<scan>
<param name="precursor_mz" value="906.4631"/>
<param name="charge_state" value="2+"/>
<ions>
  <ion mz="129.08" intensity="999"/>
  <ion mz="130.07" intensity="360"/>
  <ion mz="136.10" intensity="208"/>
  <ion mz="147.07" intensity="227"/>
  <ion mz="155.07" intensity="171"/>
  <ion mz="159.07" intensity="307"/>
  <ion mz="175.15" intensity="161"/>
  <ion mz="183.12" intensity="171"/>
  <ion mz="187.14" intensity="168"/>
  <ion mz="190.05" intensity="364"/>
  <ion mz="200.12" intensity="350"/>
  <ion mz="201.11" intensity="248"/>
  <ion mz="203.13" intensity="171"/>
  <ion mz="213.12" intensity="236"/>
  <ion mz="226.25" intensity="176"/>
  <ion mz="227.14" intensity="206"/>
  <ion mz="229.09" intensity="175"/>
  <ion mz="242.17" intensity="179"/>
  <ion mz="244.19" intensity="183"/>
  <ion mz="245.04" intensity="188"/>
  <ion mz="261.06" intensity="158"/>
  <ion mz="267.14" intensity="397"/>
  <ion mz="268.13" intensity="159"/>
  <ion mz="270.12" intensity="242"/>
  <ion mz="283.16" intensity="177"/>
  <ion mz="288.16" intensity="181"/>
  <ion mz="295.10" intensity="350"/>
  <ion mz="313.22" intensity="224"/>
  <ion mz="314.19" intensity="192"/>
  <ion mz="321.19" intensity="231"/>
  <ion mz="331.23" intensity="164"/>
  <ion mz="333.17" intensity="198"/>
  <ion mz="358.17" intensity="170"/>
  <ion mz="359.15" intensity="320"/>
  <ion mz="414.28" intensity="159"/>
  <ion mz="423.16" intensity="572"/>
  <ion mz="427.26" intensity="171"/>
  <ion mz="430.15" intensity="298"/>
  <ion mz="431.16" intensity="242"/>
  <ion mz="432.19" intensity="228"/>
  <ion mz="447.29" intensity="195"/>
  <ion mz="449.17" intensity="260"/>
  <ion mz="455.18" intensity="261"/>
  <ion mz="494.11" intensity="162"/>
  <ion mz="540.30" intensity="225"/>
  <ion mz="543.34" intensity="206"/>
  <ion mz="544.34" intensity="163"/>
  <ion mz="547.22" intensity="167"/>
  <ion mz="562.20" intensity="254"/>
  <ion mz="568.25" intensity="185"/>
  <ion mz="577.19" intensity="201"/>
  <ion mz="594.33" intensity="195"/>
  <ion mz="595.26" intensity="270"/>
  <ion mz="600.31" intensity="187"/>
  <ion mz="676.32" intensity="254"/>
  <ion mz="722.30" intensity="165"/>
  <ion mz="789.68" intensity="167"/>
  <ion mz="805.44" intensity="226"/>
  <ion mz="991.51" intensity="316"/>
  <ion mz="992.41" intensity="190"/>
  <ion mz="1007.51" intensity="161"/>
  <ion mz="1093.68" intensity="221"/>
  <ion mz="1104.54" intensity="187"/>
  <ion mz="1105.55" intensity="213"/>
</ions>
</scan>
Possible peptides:
- M(ox)FQATILSVENLQSSK [99%]
Modified residues: oxidation on M1; Calculated mass: 1810.9135 Da; Explained intensity: 35%; Bond coverage: 12 of 15; Source protein: Nitric oxide synthase 3 (Nos3, P70313); Location: 757-772; Taxon: Mus musculus; Order not fixed by the main ion series: M1-F2, S8-V9
Ion assignments: 129.08 (y1-H2O), 147.07 (y1), 267.14 (a2), 295.10 (b2), 321.19 (y3), 423.16 (b3), 449.17 (y4), 494.11 (b4), 562.20 (y5), 577.19 (b5-H2O), 595.26 (b5), 676.32 (y6), 805.44 (y7), 991.51 (y9), 992.41 (y9 M+1), 1007.51 (b9), 1104.54 (y10)

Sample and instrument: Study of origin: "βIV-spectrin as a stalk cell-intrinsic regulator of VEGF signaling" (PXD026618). The sample comes from Mus musculus. Recorded for this sample: material: endothelial cells. The instrument in this experiment was Orbitrap Fusion Lumos. Fragments were measured at unit resolution, so match them within 0.5 m/z.